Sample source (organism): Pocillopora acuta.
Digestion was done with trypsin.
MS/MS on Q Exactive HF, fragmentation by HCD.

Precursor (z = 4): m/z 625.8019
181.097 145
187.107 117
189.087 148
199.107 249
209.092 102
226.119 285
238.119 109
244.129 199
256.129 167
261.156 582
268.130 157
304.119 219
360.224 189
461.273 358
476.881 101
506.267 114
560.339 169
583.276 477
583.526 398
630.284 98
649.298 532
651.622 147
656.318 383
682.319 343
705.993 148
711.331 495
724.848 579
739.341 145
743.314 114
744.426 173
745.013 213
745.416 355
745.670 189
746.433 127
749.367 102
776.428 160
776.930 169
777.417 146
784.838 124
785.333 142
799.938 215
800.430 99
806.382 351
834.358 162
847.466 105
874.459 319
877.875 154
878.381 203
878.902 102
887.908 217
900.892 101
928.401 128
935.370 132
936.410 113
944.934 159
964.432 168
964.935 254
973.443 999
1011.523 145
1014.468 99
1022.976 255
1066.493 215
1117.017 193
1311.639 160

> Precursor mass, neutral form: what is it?
The expression (m/z − 1.00728) × 4 evaluates to 2499.178 Da.

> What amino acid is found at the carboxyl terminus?
Lysine, K.

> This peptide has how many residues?
It has 23 residues.

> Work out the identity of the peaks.
y2 +NK: 261.16
y3 +V: 360.22
y4 +T: 461.27
y5 +V: 560.34
y7 +GQ: 745.42
y8 +E: 874.46
y9 +H: 1011.52
y9 2+: 506.27
y12 +GQD: 1311.64
y12 2+: 656.32
y13 2+ +H: 724.85
y14 2+ +Y: 806.38
y15 2+ +Y: 887.91
y16 2+ +N: 944.93
y16 3+: 630.28
y17 2+ +G: 973.44
y17 3+: 649.30
y18 2+ +V: 1022.98
y18 3+: 682.32
y19 2+ +S: 1066.49
y19 3+: 711.33
y20 2+ +T: 1117.02
y20 3+: 745.01
y21 4+ +P: 583.28
b16 2+: 878.38
y2-NH3: 244.13
y15-H2O 2+: 878.90
y16-NH3 2+: 936.41
y17-H2O 2+: 964.43
y17-NH3 2+: 964.94
y18-NH3 2+: 1014.47
PT-H2O internal: 181.10
SV internal: 187.11
TS internal: 189.09
PT internal: 199.11
GPT-H2O internal: 238.12
GPT internal: 256.13
y21 4+ 13C: 583.53

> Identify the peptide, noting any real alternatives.
1. LGPTSVGNYYHGQDHEGQVTVNK, probability 99%